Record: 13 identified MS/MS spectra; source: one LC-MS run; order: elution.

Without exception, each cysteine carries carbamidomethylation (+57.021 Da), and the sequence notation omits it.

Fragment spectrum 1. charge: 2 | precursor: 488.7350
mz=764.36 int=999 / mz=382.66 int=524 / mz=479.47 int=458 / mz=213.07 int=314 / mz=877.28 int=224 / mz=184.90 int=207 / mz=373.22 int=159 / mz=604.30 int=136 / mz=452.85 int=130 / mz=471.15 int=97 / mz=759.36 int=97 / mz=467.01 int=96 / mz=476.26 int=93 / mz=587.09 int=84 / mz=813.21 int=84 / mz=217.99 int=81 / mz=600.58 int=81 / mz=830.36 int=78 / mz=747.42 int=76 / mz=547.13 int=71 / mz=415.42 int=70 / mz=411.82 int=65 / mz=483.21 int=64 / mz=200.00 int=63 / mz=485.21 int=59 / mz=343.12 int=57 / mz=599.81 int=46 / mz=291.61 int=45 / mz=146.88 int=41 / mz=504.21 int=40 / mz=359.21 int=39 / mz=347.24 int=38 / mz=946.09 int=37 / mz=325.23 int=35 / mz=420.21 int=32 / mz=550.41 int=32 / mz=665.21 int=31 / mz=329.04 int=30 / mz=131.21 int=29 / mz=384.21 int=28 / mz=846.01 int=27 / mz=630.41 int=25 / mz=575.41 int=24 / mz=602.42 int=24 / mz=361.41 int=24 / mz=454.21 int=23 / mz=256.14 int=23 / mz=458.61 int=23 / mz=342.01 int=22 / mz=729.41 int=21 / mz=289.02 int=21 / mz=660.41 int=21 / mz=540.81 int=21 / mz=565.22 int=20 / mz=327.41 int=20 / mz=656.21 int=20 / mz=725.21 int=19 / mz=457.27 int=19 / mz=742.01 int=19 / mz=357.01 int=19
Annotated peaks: 213.07 b2, 217.99 y2, 347.24 y3, 373.22 b3, 382.66 y6^2, 476.26 y4, 479.47 precursor-H2O^2, 483.21 b4-H2O, 604.30 y5, 630.41 b5, 759.36 b6, 764.36 y6, 830.36 b7, 877.28 y7
Rank 1: VLCQEEAK, 0.99
PTMs: only the fixed ones
Precursor mass error: -14.4 ppm
Backbone bonds with an ion: 7 of 7

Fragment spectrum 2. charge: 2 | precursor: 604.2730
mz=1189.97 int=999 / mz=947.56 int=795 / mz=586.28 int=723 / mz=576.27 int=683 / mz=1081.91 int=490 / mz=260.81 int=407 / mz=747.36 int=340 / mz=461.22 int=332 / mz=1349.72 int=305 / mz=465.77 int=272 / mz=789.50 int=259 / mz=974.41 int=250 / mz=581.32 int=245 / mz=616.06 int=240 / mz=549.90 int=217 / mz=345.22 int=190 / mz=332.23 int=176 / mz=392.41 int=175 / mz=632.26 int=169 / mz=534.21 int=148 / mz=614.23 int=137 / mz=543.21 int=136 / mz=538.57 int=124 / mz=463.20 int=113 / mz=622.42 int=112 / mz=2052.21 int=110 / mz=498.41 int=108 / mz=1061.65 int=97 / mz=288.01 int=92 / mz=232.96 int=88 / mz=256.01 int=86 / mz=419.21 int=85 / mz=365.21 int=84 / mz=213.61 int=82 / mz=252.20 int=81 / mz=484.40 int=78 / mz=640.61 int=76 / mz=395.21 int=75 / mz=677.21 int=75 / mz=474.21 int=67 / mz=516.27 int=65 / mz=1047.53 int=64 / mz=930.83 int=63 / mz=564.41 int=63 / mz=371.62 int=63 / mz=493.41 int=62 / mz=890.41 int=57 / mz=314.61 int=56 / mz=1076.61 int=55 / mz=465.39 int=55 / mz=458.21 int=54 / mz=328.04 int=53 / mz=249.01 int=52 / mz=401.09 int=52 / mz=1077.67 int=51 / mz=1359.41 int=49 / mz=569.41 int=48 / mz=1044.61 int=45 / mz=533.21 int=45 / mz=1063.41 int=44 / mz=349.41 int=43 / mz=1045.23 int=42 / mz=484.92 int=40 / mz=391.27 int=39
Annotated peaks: 332.23 y3, 391.27 a4, 395.21 y7^2, 401.09 b4-H2O, 419.21 b4, 461.22 y4, 465.39 y9-H2O^2, 474.21 y9^2, 516.27 b5-NH3, 533.21 b5, 538.57 y10^2, 576.27 y5, 614.23 b6-H2O, 632.26 b6, 747.36 b7, 789.50 y7, 890.41 y8, 947.56 y9, 1076.61 y10
Rank 1: MEGTNVDEGQK, 0.99
PTMs: none
Precursor mass error: +10.6 ppm
Backbone bonds with an ion: 8 of 10

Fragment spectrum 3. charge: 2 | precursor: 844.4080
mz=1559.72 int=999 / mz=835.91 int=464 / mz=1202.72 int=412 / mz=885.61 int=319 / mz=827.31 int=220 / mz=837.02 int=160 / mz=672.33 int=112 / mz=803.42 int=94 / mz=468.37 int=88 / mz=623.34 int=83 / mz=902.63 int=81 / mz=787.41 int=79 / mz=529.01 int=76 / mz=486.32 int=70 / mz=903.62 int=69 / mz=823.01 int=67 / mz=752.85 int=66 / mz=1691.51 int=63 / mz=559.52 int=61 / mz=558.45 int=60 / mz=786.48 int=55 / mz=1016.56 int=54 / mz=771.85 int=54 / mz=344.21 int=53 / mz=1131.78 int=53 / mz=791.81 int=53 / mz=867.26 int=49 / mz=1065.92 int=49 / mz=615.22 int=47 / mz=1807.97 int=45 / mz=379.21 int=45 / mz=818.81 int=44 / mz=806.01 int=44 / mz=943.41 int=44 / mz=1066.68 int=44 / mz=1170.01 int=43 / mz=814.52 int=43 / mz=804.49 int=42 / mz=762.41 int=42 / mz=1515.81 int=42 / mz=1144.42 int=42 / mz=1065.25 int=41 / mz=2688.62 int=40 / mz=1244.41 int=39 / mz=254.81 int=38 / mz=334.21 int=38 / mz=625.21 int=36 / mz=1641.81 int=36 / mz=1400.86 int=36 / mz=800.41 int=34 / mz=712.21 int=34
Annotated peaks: 344.21 b4, 468.37 b6-H2O, 486.32 b6, 558.45 y5, 615.22 y6, 623.34 b7, 672.33 y7, 803.42 y8, 804.49 y8+i, 835.91 precursor-H2O^2, 885.61 b9, 902.63 y9, 1016.56 b10, 1202.72 y11, 1559.72 y16
Rank 1: KGSAAAHYVMGGPTANR, 0.99
PTMs: none
Precursor mass error: -14.6 ppm
Backbone bonds with an ion: 9 of 16

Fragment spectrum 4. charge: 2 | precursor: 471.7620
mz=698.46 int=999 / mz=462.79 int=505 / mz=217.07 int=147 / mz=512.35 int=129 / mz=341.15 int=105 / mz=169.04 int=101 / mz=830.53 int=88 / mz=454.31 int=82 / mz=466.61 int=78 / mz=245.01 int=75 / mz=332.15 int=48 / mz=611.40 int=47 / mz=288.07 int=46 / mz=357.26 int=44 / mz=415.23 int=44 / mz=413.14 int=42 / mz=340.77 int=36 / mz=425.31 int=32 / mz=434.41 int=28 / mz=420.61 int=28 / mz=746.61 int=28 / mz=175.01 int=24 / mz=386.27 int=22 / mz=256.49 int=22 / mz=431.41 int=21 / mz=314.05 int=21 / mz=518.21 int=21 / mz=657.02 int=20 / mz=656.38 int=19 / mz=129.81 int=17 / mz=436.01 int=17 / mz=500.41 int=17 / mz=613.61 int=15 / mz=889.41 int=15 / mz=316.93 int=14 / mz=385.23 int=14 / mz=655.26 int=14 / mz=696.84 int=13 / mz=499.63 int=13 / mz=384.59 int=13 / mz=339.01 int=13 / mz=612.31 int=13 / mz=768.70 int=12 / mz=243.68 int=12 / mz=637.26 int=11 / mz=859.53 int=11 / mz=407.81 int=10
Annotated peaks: 175.01 y1, 217.07 a2, 314.05 b3-H2O, 332.15 b3, 340.77 y6-H2O^2, 413.14 b4-H2O, 415.23 y7^2, 425.31 y3, 431.41 b4, 462.79 precursor-H2O^2, 512.35 y4, 518.21 b5, 611.40 y5, 612.31 y5+i, 698.46 y6
Rank 1: LMSVSHIR, 0.99
PTMs: none
Precursor mass error: -2.4 ppm
Backbone bonds with an ion: 6 of 7

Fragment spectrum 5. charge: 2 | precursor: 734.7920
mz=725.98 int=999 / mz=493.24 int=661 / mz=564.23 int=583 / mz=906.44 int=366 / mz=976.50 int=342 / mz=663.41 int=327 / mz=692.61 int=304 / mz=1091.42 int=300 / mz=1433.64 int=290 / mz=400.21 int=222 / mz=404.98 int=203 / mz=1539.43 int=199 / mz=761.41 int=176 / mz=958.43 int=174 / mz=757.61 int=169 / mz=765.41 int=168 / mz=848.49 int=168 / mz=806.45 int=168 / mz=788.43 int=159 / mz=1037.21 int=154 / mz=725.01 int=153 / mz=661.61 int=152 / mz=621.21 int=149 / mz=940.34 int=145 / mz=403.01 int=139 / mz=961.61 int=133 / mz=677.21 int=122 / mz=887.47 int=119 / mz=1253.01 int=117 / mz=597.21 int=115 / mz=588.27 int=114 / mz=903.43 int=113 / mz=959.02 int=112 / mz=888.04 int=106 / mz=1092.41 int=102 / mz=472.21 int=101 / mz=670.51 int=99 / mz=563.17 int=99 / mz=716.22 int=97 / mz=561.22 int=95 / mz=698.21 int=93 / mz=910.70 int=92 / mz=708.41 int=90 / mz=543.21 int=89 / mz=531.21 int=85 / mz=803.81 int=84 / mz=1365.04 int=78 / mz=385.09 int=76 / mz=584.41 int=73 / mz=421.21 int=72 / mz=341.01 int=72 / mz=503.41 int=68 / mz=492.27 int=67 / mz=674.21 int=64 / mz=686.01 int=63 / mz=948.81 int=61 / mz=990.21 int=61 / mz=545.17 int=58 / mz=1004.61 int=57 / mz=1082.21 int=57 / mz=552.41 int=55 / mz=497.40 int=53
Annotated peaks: 404.98 b3, 492.27 b4, 493.24 y4, 545.17 b5-H2O, 563.17 b5, 564.23 y5, 597.21 y12^2, 663.41 y6, 725.98 precursor-H2O^2, 788.43 b8-H2O, 806.45 b8, 887.47 b9-H2O, 906.44 y9, 958.43 b10-H2O, 976.50 b10, 1091.42 b11, 1092.41 b11+i
Rank 1: CDESAGSVVADCAK, 0.99
PTMs: only the fixed ones
Precursor mass error: -18.7 ppm
Backbone bonds with an ion: 8 of 13

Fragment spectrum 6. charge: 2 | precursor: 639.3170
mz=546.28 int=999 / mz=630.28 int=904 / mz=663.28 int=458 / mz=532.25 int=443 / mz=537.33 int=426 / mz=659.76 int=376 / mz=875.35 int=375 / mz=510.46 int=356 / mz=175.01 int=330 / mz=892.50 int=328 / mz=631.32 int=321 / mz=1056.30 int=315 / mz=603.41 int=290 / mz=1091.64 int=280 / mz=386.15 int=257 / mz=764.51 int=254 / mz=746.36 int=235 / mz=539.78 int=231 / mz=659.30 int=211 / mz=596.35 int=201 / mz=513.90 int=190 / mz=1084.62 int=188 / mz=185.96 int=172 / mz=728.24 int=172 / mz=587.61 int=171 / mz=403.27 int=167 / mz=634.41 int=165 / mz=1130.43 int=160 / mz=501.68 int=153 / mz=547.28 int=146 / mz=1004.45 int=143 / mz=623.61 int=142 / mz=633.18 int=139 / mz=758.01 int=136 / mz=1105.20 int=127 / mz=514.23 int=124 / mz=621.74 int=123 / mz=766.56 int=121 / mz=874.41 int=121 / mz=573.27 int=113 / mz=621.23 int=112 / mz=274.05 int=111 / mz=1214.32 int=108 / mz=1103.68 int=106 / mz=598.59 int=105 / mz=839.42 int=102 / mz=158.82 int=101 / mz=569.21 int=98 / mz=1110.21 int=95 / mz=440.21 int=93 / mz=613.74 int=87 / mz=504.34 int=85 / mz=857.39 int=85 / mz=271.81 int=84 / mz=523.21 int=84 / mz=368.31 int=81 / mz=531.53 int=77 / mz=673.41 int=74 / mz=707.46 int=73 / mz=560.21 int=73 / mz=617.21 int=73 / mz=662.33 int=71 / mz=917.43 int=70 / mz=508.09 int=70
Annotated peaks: 175.01 y1, 274.05 y2, 368.31 b4-H2O, 386.15 b4, 403.27 y3, 514.23 b5, 532.25 y4, 546.28 y9^2, 630.28 precursor-H2O^2, 663.28 y5, 728.24 b7-H2O, 746.36 b7, 764.51 y6, 857.39 b8-H2O, 874.41 y7-H2O, 875.35 b8, 892.50 y7, 1004.45 b9, 1091.64 y9
Rank 1: SVAQQTMEEVR, 0.99
PTMs: none
Precursor mass error: +8.8 ppm
Backbone bonds with an ion: 8 of 10

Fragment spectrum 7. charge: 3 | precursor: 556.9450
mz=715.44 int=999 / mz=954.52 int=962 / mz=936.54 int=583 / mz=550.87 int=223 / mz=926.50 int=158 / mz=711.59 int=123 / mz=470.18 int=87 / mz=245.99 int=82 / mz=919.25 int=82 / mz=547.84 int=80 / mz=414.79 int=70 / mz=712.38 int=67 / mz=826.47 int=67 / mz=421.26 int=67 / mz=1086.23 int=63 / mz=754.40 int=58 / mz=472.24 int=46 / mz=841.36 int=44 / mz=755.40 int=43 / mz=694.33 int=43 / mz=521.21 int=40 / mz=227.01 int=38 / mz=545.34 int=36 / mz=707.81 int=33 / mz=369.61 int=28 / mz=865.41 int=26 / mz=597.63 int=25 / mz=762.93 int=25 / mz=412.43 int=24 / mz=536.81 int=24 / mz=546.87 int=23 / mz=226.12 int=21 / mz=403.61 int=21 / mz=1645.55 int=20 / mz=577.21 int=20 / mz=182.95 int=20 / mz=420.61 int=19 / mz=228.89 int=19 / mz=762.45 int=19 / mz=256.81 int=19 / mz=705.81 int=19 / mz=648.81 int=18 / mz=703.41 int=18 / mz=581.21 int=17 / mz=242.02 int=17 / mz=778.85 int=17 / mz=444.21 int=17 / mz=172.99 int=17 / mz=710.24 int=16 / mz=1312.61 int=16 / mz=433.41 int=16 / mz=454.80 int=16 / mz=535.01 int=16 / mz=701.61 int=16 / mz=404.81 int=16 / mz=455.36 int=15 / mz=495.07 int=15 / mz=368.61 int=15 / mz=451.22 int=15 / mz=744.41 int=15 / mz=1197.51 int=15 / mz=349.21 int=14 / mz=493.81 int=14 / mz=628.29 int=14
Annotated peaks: 245.99 y4^2, 412.43 b8-H2O^2, 414.79 y7^2, 421.26 b8^2, 550.87 y10^2, 715.44 y6, 754.40 b7, 841.36 b8, 926.50 a9, 936.54 b9-H2O, 954.52 b9, 1312.61 y12
Rank 1: IDKDPNASIPQEDVK, 0.99
PTMs: none
Precursor mass error: -14.0 ppm
Backbone bonds with an ion: 6 of 14

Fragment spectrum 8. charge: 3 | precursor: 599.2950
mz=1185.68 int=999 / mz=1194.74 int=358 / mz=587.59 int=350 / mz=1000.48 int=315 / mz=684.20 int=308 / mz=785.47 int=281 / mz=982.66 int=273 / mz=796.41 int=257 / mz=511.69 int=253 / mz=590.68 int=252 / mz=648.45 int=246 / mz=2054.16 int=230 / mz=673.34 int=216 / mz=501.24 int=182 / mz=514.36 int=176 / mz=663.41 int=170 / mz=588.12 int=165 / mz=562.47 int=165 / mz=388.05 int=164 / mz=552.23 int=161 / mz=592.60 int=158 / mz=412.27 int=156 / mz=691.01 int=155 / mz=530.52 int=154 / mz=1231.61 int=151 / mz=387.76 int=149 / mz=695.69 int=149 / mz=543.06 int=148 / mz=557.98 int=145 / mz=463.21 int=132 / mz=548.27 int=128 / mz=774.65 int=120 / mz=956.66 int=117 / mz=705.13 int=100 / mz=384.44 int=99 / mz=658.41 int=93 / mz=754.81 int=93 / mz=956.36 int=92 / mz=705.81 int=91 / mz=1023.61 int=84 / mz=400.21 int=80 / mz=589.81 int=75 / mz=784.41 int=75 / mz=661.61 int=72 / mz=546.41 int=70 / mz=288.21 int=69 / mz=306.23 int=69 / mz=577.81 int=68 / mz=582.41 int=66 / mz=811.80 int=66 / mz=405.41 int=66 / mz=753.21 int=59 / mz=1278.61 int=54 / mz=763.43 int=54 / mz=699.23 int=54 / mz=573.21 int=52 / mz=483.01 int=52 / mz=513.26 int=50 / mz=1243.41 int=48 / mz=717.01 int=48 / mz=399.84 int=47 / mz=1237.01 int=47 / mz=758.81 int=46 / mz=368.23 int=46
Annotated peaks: 387.76 y7^2, 501.24 y4, 511.69 b9^2, 552.23 b5, 562.47 b10^2, 590.68 b11^2, 648.45 b12^2, 673.34 y6, 705.13 b13^2, 796.41 b7, 811.80 b15^2, 1000.48 y9
Rank 1: IHTISEDPETGDLNVR, 0.99
PTMs: none
Precursor mass error: -6.5 ppm
Backbone bonds with an ion: 8 of 15

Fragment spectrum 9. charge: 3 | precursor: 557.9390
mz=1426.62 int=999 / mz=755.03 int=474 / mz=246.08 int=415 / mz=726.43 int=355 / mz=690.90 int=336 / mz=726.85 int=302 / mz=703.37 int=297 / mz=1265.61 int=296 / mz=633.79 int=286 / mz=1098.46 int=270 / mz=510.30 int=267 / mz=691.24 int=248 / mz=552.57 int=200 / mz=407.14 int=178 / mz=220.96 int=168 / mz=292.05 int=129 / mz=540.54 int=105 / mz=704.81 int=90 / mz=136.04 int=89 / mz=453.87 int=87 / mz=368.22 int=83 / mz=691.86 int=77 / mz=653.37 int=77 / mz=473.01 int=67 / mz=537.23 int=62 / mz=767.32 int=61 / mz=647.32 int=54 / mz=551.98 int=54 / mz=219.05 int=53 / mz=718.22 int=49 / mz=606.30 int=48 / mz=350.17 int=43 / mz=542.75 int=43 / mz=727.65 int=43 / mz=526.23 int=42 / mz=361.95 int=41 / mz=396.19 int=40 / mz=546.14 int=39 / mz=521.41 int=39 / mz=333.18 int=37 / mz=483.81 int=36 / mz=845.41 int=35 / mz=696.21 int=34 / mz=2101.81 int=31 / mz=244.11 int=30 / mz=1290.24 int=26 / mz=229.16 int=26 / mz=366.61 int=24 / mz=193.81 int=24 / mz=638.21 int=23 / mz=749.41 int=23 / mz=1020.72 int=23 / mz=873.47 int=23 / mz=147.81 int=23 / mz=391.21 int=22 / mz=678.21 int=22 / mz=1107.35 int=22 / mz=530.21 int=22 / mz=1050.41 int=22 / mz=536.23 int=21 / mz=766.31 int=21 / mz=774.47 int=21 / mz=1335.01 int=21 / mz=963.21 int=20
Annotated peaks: 136.04 immonium Y, 220.96 b2, 229.16 y2-NH3, 246.08 y2, 292.05 b3, 407.14 b4, 453.87 y8^2, 510.30 y9^2, 536.23 b5-H2O, 551.98 precursor-H2O^3, 633.79 y11^2, 647.32 b12-H2O^2, 653.37 b6, 690.90 y12^2, 704.81 b13-H2O^2, 726.43 y13^2, 749.41 b14^2, 755.03 y14^2, 766.31 b7, 1050.41 b10-H2O, 1265.61 y11, 1426.62 b13
Rank 1: YGADFVINSTDKDAR, 0.99
PTMs: none
Precursor mass error: +3.1 ppm
Backbone bonds with an ion: 8 of 14

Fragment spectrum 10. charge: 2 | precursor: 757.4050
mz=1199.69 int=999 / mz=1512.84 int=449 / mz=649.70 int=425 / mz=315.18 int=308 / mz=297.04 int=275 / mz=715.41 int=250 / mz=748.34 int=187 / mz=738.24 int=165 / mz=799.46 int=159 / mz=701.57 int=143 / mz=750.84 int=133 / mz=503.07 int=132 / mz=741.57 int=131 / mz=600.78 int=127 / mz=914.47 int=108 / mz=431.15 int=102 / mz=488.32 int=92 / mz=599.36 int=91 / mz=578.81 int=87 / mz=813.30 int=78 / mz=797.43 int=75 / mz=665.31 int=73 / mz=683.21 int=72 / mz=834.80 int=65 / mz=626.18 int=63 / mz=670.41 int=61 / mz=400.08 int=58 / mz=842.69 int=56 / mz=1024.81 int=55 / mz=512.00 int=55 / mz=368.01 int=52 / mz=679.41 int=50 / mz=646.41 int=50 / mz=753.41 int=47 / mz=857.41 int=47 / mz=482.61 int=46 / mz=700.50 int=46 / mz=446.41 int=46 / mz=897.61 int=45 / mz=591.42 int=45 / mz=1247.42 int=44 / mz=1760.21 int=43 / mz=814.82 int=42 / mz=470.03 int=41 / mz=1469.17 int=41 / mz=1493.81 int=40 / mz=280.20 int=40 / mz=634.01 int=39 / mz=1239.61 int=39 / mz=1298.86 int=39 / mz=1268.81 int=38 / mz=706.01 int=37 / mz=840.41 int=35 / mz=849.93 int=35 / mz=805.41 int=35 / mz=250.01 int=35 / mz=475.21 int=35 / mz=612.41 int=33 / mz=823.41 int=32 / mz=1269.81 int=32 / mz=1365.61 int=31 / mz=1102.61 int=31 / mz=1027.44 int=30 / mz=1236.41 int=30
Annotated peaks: 315.18 b3, 488.32 y4, 600.78 y11^2, 649.70 y12^2, 700.50 y6, 715.41 b7, 748.34 precursor-H2O^2, 797.43 b8-NH3, 799.46 y7, 914.47 y8, 1027.44 y9-H2O, 1102.61 y10, 1199.69 y11
Rank 1: SKVPGMDVPDEVIK, 0.99
PTMs: none
Precursor mass error: +6.4 ppm
Backbone bonds with an ion: 7 of 13

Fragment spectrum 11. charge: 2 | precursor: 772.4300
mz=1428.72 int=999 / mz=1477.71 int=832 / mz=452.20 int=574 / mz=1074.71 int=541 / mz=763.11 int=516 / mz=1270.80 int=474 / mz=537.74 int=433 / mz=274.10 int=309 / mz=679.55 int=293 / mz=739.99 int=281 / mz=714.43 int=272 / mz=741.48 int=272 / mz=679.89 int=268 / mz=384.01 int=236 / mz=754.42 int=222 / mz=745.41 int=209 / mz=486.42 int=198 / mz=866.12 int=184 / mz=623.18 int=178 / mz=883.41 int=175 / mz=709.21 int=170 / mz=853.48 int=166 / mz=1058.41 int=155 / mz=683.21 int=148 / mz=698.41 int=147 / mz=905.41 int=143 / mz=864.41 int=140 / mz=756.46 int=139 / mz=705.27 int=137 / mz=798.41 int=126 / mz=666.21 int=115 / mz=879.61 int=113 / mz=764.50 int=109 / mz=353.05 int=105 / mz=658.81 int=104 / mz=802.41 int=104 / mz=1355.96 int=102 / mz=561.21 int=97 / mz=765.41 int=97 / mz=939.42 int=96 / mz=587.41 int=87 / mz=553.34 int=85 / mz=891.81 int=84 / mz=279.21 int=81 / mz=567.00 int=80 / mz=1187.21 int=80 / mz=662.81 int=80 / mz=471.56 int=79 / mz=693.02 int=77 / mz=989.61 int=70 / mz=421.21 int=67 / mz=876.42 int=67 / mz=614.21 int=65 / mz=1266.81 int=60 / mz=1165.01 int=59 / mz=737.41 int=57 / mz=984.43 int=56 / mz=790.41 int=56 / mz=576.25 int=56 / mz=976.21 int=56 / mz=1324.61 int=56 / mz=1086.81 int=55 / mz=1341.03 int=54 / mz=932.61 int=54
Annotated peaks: 274.10 y2, 353.05 b4-H2O, 452.20 b5-H2O, 486.42 y4, 537.74 y9^2, 567.00 b6, 587.41 y10^2, 623.18 y5, 679.55 y12^2, 763.11 precursor-H2O^2, 864.41 y7, 1058.41 b10, 1074.71 y9, 1270.80 b12, 1428.72 y13
Rank 1: DAPSVPIIQHPDVR, 0.99
PTMs: none
Precursor mass error: +19.4 ppm
Backbone bonds with an ion: 9 of 13

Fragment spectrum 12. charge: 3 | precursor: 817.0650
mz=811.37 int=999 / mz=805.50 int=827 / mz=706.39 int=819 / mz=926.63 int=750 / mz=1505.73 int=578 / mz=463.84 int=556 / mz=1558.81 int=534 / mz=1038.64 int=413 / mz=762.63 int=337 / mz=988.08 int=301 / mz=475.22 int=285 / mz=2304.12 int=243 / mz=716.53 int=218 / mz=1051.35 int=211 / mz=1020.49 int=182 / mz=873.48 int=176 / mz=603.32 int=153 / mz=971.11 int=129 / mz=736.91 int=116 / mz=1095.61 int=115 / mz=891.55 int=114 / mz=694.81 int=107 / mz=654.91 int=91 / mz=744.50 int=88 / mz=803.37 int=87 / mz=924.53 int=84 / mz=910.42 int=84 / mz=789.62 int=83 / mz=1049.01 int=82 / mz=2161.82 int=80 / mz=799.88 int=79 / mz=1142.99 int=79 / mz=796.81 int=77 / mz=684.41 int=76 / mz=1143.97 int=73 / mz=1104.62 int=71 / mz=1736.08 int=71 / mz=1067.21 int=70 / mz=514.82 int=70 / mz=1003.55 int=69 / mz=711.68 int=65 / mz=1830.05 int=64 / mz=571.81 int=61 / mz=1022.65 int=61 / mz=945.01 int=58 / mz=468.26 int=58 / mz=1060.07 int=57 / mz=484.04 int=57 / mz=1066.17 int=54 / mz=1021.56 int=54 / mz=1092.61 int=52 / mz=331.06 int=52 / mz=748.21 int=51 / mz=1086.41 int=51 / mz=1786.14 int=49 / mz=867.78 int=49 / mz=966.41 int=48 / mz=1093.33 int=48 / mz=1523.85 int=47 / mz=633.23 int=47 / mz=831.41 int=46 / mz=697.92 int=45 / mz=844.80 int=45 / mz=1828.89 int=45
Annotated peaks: 463.84 y9^2, 475.22 y5, 571.81 y11^2, 603.32 y6, 706.39 y14^2, 716.53 y7, 744.50 b6-H2O, 762.63 b13^2 or b6, 844.80 y16^2, 867.78 b15^2, 873.48 b7-H2O, 891.55 b7, 926.63 y9, 988.08 b17^2, 1020.49 b8-H2O, 1038.64 b8, 1051.35 b19-H2O^2, 1060.07 b19^2, 1095.61 b20^2, 1505.73 b13-H2O, 1523.85 b13, 1558.81 y15, 1828.89 b16-H2O, 1830.05 b16-NH3
Rank 1: ELLDKYEFPGDDTPIIQGSALK, 0.99
PTMs: none
Precursor mass error: -28.3 ppm
Backbone bonds with an ion: 10 of 21

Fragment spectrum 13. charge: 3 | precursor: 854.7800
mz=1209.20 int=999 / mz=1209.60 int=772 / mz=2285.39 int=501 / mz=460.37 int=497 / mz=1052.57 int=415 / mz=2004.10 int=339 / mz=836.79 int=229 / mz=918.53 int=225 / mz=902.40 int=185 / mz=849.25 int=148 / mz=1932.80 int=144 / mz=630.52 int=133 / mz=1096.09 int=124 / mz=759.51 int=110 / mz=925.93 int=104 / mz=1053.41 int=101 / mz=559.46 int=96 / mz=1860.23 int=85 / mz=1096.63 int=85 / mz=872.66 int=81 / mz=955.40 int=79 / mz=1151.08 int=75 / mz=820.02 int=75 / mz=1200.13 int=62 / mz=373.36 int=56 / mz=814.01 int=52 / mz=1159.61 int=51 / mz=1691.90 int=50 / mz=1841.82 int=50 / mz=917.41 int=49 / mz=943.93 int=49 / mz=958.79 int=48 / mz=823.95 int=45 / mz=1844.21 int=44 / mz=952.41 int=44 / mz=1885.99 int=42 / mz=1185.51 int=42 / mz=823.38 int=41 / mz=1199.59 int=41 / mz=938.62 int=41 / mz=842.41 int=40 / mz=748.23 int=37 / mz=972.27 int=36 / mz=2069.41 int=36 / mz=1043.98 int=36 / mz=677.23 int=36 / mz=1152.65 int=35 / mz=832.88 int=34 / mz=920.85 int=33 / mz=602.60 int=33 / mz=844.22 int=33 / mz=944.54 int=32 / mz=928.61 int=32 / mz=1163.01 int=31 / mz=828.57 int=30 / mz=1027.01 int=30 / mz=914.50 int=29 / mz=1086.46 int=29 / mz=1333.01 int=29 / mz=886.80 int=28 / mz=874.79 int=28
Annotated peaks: 373.36 y3, 460.37 y4, 559.46 y5, 630.52 y6, 759.51 y7, 814.01 y16-H2O^2, 836.79 b17-H2O^2, 849.25 precursor-H2O^3, 872.66 y8, 902.40 b18^2, 918.53 b9, 1199.59 b24-H2O^2, 1885.99 y19, 2004.10 b20
Rank 1: YVGDEIAAVAATDLETALEAVSLIK, 0.99
PTMs: none
Precursor mass error: -11.5 ppm
Backbone bonds with an ion: 8 of 24

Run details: Origin (species): Desulfonema magnum str. Montpellier. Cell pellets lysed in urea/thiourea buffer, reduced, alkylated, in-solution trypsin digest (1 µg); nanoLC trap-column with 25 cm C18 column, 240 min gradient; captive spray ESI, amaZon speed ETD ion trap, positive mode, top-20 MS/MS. Sample conditions: material: cells; medium: propionate; extract: whole-cell lysate, in-solution tryptic digest (shotgun). Protease: trypsin. Mass spectrometer: Bruker Daltonics amaZon series. Fragment masses are of low resolution, good to about 0.5 m/z.